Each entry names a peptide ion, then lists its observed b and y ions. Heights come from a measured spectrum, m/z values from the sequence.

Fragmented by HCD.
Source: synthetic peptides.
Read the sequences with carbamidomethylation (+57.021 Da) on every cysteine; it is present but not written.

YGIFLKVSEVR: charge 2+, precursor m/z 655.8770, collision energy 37
175.119 28 y1
221.092 37 b2
274.187 60 y2
334.176 44 b3
359.216 12 y6++
403.230 5 y3
415.758 5 y7++
481.245 9 b4
489.293 11 y8++
490.262 35 y4
545.835 2 y9++
574.345 7 y10++
589.330 77 y5
594.329 1 b5
717.425 100 y6
821.492 1 b7
830.509 78 y7
977.578 77 y8
1090.662 6 y9
1147.683 10 y10

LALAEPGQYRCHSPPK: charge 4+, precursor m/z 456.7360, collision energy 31
147.113 6 y1
185.128 55 b2
244.166 13 y2
298.213 1 b3
341.218 50 y3
428.250 8 y4
442.884 22 y11+++
522.756 5 y8++
586.785 4 y9++
615.296 9 y10++
663.822 100 y11++
728.344 20 y12++
763.862 38 y13++

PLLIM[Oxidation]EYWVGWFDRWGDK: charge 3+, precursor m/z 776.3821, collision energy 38
147.113 22 y1
211.144 100 b2
262.140 4 y2
319.161 6 y3
324.228 47 b3
437.312 7 b4
505.241 6 y4
661.342 35 y5
713.390 18 b6
876.454 8 b7
923.437 36 y7
1109.516 8 y8
1166.538 75 y9
1265.606 20 y10
1451.686 7 y11

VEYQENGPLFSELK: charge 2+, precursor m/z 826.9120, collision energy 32
147.113 18 y1
229.118 100 b2
260.197 27 y2
389.239 10 y3
392.182 17 b3
417.242 2 y7++
476.271 60 y4
520.240 6 b4
623.340 45 y5
631.325 5 y11++
649.283 7 b5
712.856 2 y12++
736.424 6 y6
763.326 2 b6
820.347 3 b7
833.477 39 y7
890.498 63 y8
1004.541 66 y9
1133.584 72 y10
1261.642 17 y11
1424.706 22 y12
1553.748 2 y13

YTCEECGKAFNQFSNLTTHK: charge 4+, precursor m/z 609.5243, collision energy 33
147.113 15 y1
265.118 43 b2
284.172 43 y2
300.179 3 y5++
357.201 4 y6++
385.219 26 y3
400.717 11 y7++
425.149 6 b3
474.251 7 y8++
486.267 51 y4
538.280 3 y9++
550.213 7 b9++
554.192 9 b4
599.351 29 y5
623.747 7 b10++
680.768 13 b11++
683.234 7 b5
704.354 4 y12++
713.394 47 y6
724.326 11 y18+++
744.798 11 b12++
758.009 3 y19+++
796.913 5 y14++
800.426 100 y7
876.928 10 y15++
941.449 13 y16++
947.495 34 y8
1005.971 9 y17++
1075.553 4 y9
1099.418 5 b9
1189.596 5 y10

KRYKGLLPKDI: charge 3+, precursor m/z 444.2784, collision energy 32
132.102 78 y1
247.129 20 y2
285.203 9 b2
317.195 14 b5++
373.737 35 b6++
375.224 22 y3
430.279 56 b7++
448.267 15 b3
472.277 100 y4
478.806 26 b8++
542.853 11 b9++
576.362 25 b4
585.361 26 y5
600.367 14 b10++
633.383 15 b5
746.467 34 b6
859.551 56 b7

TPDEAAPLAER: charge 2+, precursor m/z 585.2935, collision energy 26
175.119 1 y1
199.108 1 b2
304.162 1 y2
314.135 1 b3
375.199 1 y3
443.177 1 b4
514.214 1 b5
534.770 2 y10++
585.336 100 y5
656.373 1 y6
727.410 1 y7
856.452 1 y8
971.479 1 y9

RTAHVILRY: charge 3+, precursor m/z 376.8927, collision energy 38
182.081 2 y1
233.630 25 b4++
258.156 14 b2
282.679 1 y4++
283.164 3 b5++
329.193 100 b3
332.213 1 y5++
338.182 8 y2
339.706 1 b6++
396.248 1 b7++
400.742 1 y6++
436.261 1 y7++
451.266 32 y3
466.252 82 b4
564.350 54 y4
663.419 21 y5
678.405 1 b6
800.478 1 y6
972.562 1 y8

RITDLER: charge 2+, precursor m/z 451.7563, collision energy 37
175.119 85 y1
270.192 3 b2
304.162 4 y2
371.240 7 b3
417.246 58 y3
486.267 100 b4
532.273 6 y4
599.351 23 b5
633.320 28 y5
728.394 18 b6
746.404 27 y6